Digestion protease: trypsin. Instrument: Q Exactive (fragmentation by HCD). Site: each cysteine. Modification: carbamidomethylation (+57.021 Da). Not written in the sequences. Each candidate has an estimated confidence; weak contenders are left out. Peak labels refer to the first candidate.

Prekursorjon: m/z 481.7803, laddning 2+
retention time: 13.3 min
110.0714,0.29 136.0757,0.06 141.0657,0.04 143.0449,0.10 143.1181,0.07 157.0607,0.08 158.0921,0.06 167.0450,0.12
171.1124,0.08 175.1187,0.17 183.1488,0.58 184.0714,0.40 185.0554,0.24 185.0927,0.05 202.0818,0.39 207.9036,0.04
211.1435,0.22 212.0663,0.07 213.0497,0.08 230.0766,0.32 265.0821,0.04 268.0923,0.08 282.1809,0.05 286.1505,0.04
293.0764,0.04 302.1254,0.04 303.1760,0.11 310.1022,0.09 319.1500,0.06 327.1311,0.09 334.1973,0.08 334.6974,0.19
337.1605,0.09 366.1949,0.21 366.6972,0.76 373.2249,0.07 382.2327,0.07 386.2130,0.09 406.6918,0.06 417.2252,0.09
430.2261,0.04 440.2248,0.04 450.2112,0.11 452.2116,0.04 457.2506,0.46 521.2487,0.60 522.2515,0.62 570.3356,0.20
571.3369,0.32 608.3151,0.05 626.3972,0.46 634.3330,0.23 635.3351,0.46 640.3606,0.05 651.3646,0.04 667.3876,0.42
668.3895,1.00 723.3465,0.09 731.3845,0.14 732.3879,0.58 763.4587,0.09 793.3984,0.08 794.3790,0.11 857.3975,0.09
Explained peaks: 626.3972 [y5+], 110.0714 [imm. H], 175.1187 [y1+], 303.1760 [y2+], 763.4587 [y6+], 337.1605 [b3+], 386.2130 [b7-NH3++], 382.2327 [y6++], 158.0921 [y1-NH3+], 319.1500 [b3-H2O+], 286.1505 [y2-NH3+]
Possible peptides:
#1 AQHPLLQR (prob. 50%)
#2 anything else (prob. 50%)